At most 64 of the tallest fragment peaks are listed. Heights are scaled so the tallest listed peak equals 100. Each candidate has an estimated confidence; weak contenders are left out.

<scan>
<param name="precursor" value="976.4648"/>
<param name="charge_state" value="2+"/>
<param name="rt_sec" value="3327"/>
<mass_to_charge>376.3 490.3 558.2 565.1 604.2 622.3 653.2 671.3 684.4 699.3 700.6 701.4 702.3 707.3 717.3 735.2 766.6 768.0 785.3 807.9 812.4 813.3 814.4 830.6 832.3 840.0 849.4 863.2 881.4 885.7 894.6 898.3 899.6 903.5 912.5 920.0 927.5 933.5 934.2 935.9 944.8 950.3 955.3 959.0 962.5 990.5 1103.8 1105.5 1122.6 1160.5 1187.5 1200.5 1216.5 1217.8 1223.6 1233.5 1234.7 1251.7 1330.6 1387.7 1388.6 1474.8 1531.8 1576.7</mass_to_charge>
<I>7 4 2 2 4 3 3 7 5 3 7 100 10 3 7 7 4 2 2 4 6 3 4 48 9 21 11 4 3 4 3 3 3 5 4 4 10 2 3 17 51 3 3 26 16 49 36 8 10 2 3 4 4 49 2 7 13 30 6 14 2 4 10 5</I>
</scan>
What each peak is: y1 +K(+229.16) = 376.3, y2 +N = 490.3, y4 +PN = 701.4, y5 +E = 830.6, y6 +C(+57.02) = 990.5, y7 +L = 1103.8, y8 +N = 1217.8, y10 +GL = 1387.7, y11 +S = 1474.8, y12 +G = 1531.8, y12 2+ = 766.6, y13 2+ +M(+15.99) = 840.0, y14 2+ +C(+57.02) = 920.0, b5 = 565.1, b6 +G = 622.3, b7 +L = 735.2, b8 +N = 849.4, b9 +L = 962.5, b10 +C(+57.02) = 1122.6, b11 +E = 1251.7, b14 +PNN = 1576.7, b7-H2O = 717.3, b8-NH3 = 832.3, b10-NH3 = 1105.5, b11-H2O = 1233.5, b11-NH3 = 1234.7, a11 = 1223.6, y4 isotope = 702.3, y10 isotope = 1388.6
Shortlist:
#1 LC(+57.02)M(+15.99)GSGLNLC(+57.02)EPNNK(+229.16) [99%]
Modifications: carbamidomethylation on C2, oxidation on M3, carbamidomethylation on C10 and a TMT 6/10/11-plex tag on K15
Molecular formula: C76[13C]4H135N22[15N]O27S3
Monoisotopic mass: 1950.9164 Da
Intensity explained: 69%
Bonds covered: 13 of 14
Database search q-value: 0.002
Protein's organism: Homo sapiens
Order not shown by the fragments: P12-N13

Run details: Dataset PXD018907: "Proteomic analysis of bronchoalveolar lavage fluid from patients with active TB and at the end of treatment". Species of origin: Homo sapiens. Enzyme used for proteolysis: trypsin. Recorded with CID fragmentation (instrument: Orbitrap Fusion Lumos). Fragment tolerance: 0.5 m/z.